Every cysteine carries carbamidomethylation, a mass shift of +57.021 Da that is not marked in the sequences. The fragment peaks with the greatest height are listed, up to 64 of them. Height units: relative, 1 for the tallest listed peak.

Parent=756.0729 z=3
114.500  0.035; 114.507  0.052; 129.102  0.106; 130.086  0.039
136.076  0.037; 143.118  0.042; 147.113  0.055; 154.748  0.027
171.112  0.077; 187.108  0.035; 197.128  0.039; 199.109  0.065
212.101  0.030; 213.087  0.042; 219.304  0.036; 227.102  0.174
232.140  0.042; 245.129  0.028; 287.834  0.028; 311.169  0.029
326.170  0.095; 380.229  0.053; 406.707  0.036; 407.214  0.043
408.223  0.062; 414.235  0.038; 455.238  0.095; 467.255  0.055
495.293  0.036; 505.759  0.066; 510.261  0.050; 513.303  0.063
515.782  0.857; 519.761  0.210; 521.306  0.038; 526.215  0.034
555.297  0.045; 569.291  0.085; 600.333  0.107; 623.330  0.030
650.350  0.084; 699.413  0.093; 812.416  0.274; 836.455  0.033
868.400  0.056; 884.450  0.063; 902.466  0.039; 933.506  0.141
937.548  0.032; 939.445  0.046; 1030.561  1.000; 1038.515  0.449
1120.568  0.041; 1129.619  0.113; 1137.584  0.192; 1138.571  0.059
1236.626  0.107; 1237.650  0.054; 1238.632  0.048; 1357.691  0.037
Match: VADKVSPDPEVVPPNVLEYAK (confident)
Modifications: none
Calculated mass: 2265.1893 Da
Error: +3.4 ppm
Species: Physcomitrium patens
Order not fixed by the main ion series: V1-A2, D3-K4, P7-D8, N15-V16, E18-A20
Peaks accounted for:
114.500  0.035 (?); 114.507  0.052 (?); 129.102  0.106 (y1-18); 130.086  0.039 (y1-17)
136.076  0.037 (immonium Y); 143.118  0.042 (a2); 147.113  0.055 (y1); 154.748  0.027 (?)
171.112  0.077 (b2); 187.108  0.035 (int. VS); 197.128  0.039 (int. VP); 199.109  0.065 (b4-17^2)
212.101  0.030 (int. PN); 213.087  0.042 (int. PD); 219.304  0.036 (?); 227.102  0.174 (int. PE)
232.140  0.042 (?); 245.129  0.028 (?); 287.834  0.028 (?); 311.169  0.029 (int. PNV)
326.170  0.095 (int. PEV); 380.229  0.053 (?); 406.707  0.036 (b8^2); 407.214  0.043 (?)
408.223  0.062 (int. VPPN); 414.235  0.038 (b4); 455.238  0.095 (b9^2); 467.255  0.055 (y8^2)
495.293  0.036 (b5-18); 505.759  0.066 (?); 510.261  0.050 (y4); 513.303  0.063 (b5)
515.782  0.857 (y9^2); 519.761  0.210 (b10^2); 521.306  0.038 (int. PPNVL); 526.215  0.034 (?)
555.297  0.045 (?); 569.291  0.085 (b11^2); 600.333  0.107 (b6); 623.330  0.030 (y5)
650.350  0.084 (int. PPNVLE); 699.413  0.093 (?); 812.416  0.274 (b8); 836.455  0.033 (y7)
868.400  0.056 (?); 884.450  0.063 (?); 902.466  0.039 (?); 933.506  0.141 (y8)
937.548  0.032 (?); 939.445  0.046 (?); 1030.561  1.000 (y9); 1038.515  0.449 (b10)
1120.568  0.041 (b11-17); 1129.619  0.113 (y10); 1137.584  0.192 (b11); 1138.571  0.059 (?)
1236.626  0.107 (b12); 1237.650  0.054 (?); 1238.632  0.048 (?); 1357.691  0.037 (?)

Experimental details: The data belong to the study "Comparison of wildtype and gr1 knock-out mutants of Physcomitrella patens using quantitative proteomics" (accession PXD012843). The sample under study is from Physcomitrium patens. Sample conditions: material: protonema; treatment: high light; time: 1 h; mixed genotypes: wild type background (plastid roGFP2 sensor line) and gr1 knockout. The protease used was trypsin. Fragmentation by HCD; spectra measured on Q Exactive.